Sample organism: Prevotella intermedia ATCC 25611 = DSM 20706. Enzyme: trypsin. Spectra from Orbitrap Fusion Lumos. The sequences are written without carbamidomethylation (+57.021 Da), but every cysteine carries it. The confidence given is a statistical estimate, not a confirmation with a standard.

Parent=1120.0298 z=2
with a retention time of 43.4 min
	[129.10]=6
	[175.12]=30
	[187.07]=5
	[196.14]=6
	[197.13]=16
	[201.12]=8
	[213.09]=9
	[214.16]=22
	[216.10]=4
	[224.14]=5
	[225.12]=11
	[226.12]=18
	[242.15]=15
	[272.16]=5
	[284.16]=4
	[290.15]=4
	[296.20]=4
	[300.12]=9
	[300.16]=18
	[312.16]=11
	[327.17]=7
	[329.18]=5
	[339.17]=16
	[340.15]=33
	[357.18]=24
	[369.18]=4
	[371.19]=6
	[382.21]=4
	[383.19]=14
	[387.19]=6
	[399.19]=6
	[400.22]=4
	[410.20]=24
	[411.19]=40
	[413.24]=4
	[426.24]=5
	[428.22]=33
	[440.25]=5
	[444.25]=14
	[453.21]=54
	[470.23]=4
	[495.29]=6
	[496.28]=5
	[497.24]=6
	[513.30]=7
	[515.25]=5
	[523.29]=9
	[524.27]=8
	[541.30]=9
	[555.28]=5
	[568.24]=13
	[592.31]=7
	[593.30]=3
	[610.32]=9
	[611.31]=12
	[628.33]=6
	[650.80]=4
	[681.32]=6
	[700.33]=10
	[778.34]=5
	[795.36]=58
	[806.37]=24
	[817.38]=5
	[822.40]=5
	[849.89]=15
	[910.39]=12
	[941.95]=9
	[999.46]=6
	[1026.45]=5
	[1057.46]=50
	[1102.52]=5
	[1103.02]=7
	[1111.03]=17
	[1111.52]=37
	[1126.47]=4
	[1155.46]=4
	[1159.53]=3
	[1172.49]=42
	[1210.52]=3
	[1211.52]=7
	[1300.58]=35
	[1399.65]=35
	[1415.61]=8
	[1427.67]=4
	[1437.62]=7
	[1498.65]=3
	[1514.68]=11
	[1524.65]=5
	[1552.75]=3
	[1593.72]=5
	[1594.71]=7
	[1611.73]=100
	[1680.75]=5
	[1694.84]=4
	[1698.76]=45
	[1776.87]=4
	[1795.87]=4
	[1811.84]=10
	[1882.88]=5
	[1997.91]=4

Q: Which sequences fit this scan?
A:
1. QLDALSPDVKDFDNLDYDR	99%

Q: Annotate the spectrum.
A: 175.12: y1 | 187.07: internal DA | 201.12: internal LS | 213.09: internal PD | 214.16: a2 | 224.14: b2-H2O | 225.12: b2-NH3 | 242.15: b2 | 272.16: internal ALS | 290.15: y2 | 300.12: internal SPD | 300.16: internal LDA | 312.16: internal PDV | 329.18: a3 | 339.17: b3-H2O | 340.15: b3-NH3 | 357.18: b3 | 387.19: internal DALS | 399.19: internal SPDV | 400.22: a4 | 410.20: b4-H2O | 411.19: b4-NH3 | 413.24: internal LDAL | 428.22: b4 | 440.25: internal PDVK | 453.21: y3 | 513.30: a5 | 523.29: b5-H2O | 524.27: b5-NH3 | 541.30: b5 | 555.28: internal PDVKD | 568.24: y4 | 610.32: b6-H2O | 611.31: b6-NH3 | 628.33: b6 | 650.80: y10++ | 681.32: y5 | 700.33: y11++ | 778.34: y6-NH3 | 795.36: y6 | 806.37: y13++ | 822.40: b8-H2O | 849.89: y14++ | 910.39: y7 | 941.95: y16++ | 999.46: y17++ | 1057.46: y8 | 1111.03: prec-H2O++ | 1111.52: prec-NH3++ | 1155.46: y9-NH3 | 1172.49: y9 | 1300.58: y10 | 1399.65: y11 | 1427.67: b13-NH3 | 1514.68: y12 | 1593.72: y13-H2O | 1594.71: y13-NH3 | 1611.73: y13 | 1680.75: y14-H2O | 1698.76: y14 | 1811.84: y15 | 1882.88: y16 | 1997.91: y17

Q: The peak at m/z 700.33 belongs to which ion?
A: The peak at m/z 700.33 is y11++: the last 11 residues (VKDFDNLDYDR), charge 2+.

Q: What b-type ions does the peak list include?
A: b2, b3, b4, b5 and b6.

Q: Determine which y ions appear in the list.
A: y1, y2, y3, y4, y5, y6, y7, y8, y9, y10, y11, y12, y13, y14, y15, y16 and y17.

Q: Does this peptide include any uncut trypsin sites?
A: 1 missed: after K10.